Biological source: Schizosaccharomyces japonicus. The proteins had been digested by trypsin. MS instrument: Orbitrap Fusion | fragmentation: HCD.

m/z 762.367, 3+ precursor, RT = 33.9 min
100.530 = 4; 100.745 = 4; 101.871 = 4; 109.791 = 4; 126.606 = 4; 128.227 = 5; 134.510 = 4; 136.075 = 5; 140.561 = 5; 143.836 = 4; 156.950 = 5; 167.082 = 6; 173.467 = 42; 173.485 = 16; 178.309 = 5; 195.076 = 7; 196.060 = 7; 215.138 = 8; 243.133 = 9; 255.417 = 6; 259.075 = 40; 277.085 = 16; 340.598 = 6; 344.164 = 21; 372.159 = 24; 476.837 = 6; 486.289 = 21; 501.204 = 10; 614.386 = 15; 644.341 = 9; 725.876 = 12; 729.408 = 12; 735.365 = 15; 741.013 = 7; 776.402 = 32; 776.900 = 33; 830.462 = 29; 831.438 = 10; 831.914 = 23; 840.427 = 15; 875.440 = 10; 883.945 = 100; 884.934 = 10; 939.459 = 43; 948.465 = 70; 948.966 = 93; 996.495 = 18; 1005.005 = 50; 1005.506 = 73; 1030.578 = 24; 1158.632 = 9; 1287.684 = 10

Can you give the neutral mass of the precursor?
2284.079 Da, obtained as 3 × (m/z − 1.00728).

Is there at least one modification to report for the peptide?
Yes, list oxidation on M2.

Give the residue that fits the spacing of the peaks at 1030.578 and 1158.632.
Measured gap 128.054 versus residue mass 128.059: a match to glutamine (Q).

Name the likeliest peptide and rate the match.
EM[+15.9949]IESQTYEQSLTDKPLEK
Conf.: confident
Alternative assignments: n/a

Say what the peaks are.
* 883.945 = y15 2+
* 948.966 = y16 2+ iso1
* 1005.506 = y17 2+ iso1
* 948.465 = y16 2+
* 1005.005 = y17 2+
* 939.459 = y16-H2O 2+
* 259.075 = b2-H2O
* 776.900 = y13 2+ iso1
* 776.402 = y13 2+
* 830.462 = y7
* 372.159 = b3-H2O
* 1030.578 = y9
* 831.914 = y14-NH3 2+
* 486.289 = y4
* 996.495 = y17-NH3 2+
* 277.085 = b2
* 840.427 = y14 2+
* 614.386 = y5
* 725.876 = y12 2+
* 729.408 = y6
* 875.440 = y15-NH3 2+
* 501.204 = b4-H2O
* 1287.684 = y11
* 243.133 = int IE
* 644.341 = y11 2+
* 1158.632 = y10
* 215.138 = int LT
* 136.075 = immonium Y

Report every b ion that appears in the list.
b2.

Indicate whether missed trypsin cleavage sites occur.
No, none.

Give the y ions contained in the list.
y4, y5, y6, y7, y9, y10, y11, y12, y13, y14, y15, y16 and y17.

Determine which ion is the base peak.
Peak at m/z 883.945, assigned y15 2+: the last 15 residues (SQTYEQSLTDKPLEK), charge 2+.